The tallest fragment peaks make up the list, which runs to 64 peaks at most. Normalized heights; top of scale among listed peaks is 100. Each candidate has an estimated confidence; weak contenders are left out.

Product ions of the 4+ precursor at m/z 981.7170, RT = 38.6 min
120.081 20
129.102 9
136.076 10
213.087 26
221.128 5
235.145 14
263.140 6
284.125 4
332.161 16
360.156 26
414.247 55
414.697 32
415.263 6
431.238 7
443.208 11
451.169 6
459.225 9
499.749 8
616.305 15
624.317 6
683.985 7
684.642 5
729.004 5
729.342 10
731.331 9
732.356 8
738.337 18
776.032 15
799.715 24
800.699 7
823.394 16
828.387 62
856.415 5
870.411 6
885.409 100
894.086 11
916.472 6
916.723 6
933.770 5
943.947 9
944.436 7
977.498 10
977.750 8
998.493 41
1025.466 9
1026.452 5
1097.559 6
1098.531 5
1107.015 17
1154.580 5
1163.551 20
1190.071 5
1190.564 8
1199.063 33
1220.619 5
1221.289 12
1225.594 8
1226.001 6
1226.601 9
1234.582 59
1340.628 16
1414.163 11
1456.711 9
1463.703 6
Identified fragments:
885.409	y9
828.387	y8
1234.582	b21²⁺
414.247	y4
998.493	y10
1199.063	b20²⁺
414.697	y8²⁺
213.087	PD internal
360.156	PDF internal
799.715	b20³⁺
1163.551	b19²⁺
120.081	imm F
738.337	b18³⁺
1107.015	b18²⁺
1340.628	b23²⁺
823.394	b21³⁺
776.032	b19³⁺
616.305	y6
1414.163	b24²⁺
443.208	y9²⁺
894.086	b23³⁺
136.076	imm Y
1025.466	b17²⁺
731.331	y7
1226.601	y12-H2O
459.225	PDFV internal
943.947	b16²⁺
1456.711	y14
1190.564	b20-NH3²⁺
1225.594	b21-H2O²⁺
499.749	y10²⁺
683.985	b17³⁺
1097.559	y11
870.411	b15²⁺
1463.703	b25²⁺
624.317	b5
1190.071	b20-H2O²⁺
284.125	APD internal
Assignment: ELMHLGNMMHSHALHFYYLAAPDFVLGPDSDPAAR
Est. probability: 0.90
Runners-up: -
Chemical formula: C177H259N47O49S3; Monoisotopic mass: 3922.8382 Da; Precursor error: +0.2 ppm; Explained intensity: 80%; Backbone bonds with an ion: 16 of 34; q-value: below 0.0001; Protein match: F420-non-reducing hydrogenase subunit alpha (vhuA, Q6LWL5)

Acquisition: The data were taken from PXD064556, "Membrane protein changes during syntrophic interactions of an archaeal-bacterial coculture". Species in the dataset: Nitratidesulfovibrio vulgaris str. Hildenborough and Methanococcus maripaludis S2. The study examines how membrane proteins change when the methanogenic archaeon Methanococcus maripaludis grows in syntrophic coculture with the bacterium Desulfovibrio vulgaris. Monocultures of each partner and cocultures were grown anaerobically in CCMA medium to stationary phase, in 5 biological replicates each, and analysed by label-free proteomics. The sample: treatment: monoculture; material: whole cells; medium: CCMA medium, anaerobic, 37 °C; time: stationary phase. Digested with trypsin. Run on Orbitrap Exploris 480, fragmented with HCD.